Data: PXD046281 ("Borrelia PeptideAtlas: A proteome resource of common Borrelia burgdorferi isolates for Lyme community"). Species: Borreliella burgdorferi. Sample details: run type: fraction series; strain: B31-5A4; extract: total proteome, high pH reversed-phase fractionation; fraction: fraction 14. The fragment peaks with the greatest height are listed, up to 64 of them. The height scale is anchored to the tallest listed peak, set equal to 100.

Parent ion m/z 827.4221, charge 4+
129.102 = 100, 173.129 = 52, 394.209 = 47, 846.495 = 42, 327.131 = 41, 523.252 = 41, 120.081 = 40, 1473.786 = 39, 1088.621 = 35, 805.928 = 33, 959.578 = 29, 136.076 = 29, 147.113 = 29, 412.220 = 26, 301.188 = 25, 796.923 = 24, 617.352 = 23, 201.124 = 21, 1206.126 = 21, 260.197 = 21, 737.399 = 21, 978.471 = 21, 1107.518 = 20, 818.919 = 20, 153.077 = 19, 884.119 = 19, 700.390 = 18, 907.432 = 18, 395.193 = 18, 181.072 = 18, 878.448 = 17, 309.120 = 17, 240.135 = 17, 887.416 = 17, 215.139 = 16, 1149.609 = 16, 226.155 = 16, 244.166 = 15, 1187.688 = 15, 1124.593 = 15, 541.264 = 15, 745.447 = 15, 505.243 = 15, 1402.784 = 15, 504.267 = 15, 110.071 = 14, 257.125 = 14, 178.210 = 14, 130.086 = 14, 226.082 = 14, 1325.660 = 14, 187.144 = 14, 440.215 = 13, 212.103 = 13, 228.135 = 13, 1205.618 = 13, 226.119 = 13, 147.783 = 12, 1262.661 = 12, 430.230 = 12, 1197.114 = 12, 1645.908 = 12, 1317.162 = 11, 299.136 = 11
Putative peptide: (-18.01)-ENTITVQQYDSN(+0.98)GTKLEGSAVEITKLDEIK (prob. 0.95)
Modified residues: cyclisation to pyroglutamate on the N-terminus and deamidation on N12
Elemental formula: C142H232N36O54
Calculated monoisotopic mass: 3305.6515 Da
Intensity explained: 46%
Cleavages seen: 16 of 29
Precursor neutral mass: 3305.659 Da
Matched peaks: 147.11 (y1), 260.20 (y2), 504.27 (y4), 617.35 (y5), 745.45 (y6), 846.50 (y7), 959.58 (y8), 1088.62 (y9), 1187.69 (y10), 1402.78 (y13), 1124.59 (y21^2), 1206.13 (y22^2), 226.08 (b2), 327.13 (b3), 440.22 (b4), 541.26 (b5), 129.10 (y1-H2O), 130.09 (y1-NH3), 1197.11 (y22-H2O^2), 1325.66 (y24-NH3^2), 309.12 (b3-H2O), 523.25 (b5-H2O), 299.14 (a3), 412.22 (a4), 430.23 (NTIT internal), 136.08 (imm Y)